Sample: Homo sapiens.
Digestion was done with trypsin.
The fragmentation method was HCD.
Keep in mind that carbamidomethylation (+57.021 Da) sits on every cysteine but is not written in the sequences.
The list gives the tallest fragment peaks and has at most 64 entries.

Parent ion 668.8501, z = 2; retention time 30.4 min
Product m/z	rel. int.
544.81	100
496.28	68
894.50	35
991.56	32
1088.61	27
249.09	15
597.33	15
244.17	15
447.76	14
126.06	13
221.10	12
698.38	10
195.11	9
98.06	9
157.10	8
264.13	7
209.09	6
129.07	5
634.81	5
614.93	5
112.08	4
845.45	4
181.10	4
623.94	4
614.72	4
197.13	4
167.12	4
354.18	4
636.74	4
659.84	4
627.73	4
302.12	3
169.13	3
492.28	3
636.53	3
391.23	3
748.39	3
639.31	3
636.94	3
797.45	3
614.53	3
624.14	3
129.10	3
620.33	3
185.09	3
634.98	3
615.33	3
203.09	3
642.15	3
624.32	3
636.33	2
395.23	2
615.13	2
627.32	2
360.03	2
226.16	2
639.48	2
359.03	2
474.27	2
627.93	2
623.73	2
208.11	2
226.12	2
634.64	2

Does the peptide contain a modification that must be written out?
Modified: yes (oxidation on M1).

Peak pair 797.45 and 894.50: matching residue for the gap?
Subtraction gives 97.05, which matches the residue mass of proline (P) (97.05).

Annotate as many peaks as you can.
- y2, 244.17
- y5, 597.33
- y6, 698.38
- y7, 797.45
- y8, 894.50
- y8 2+, 447.76
- y9, 991.56
- y9 2+, 496.28
- y10, 1088.61
- y10 2+, 544.81
- b2, 249.09
- y1-H2O, 129.10
- y2-H2O, 226.16
- b2-CH4SO, 185.09
- a2, 221.10
- precursor-H2O 2+, 659.84
- internal-PP-CO, 167.12
- internal-PV-CO, 169.13
- internal-PP, 195.11
- internal-PV, 197.13
- internal-PQ, 226.12
- internal-PQQ, 354.18
- internal-PPPV, 391.23
- internal-PPVT, 395.23
- internal-PPPVT, 492.28

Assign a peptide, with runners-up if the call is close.
M[+15.9949]TPPPVTPQQPK - confident, 99%

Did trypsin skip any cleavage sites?
Zero.